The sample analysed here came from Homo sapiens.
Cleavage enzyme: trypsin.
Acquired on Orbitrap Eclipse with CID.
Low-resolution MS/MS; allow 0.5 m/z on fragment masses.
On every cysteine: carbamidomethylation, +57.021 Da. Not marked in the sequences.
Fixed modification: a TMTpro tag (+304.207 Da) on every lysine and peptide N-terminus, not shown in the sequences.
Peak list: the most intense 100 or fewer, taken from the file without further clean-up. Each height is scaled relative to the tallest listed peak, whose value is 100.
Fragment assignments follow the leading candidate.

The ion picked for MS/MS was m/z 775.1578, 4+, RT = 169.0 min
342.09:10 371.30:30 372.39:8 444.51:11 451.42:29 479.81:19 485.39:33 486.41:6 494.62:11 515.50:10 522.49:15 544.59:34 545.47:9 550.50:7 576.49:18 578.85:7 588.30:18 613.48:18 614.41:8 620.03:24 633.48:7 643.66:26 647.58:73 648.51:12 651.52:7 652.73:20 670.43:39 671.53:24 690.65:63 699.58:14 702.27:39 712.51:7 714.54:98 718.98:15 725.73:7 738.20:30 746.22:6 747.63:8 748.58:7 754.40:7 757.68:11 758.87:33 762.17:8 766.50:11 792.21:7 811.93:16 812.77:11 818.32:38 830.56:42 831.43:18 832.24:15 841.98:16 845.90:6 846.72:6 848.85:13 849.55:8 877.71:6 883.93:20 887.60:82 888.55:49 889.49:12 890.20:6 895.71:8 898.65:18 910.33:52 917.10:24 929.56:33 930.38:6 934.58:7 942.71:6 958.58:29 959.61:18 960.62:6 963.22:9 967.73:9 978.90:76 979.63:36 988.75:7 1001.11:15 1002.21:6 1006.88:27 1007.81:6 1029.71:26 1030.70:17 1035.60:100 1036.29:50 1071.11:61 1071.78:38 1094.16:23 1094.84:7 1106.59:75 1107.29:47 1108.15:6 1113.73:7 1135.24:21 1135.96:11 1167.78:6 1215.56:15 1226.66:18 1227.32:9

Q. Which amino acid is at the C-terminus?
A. R = arginine.

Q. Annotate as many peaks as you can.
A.
mz,ion
371.30,y3
485.39,y4
613.48,y5
670.43,y6
830.56,y7
887.60,y8
444.51,y8++
958.58,y9
1029.71,y10
515.50,y10++
792.21,y15++
848.85,y16++
576.49,b3
647.58,b4
988.75,b7
978.90,b16++
1106.59,b19++
372.39,y3 M+1
486.41,y4 M+1
614.41,y5 M+1
648.51,b4 M+1
831.43,y7 M+1
888.55,y8 M+1
959.61,y9 M+1
1030.70,y10 M+1

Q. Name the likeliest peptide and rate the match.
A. ATVAPEDVSEVIFGHVLAAGCGQNPVR
Confidence: 99%

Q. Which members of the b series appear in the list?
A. b3, b4, b7, b16 and b19.

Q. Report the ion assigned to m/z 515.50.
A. The peak at m/z 515.50 is the ion y10++, which here means the last 10 residues (AAGCGQNPVR), charge 2+.

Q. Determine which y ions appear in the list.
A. y3, y4, y5, y6, y7, y8, y9, y10, y15 and y16.

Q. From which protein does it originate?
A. Acetyl-CoA acetyltransferase, cytosolic (ACAT2, Q9BWD1), residues 45 to 71.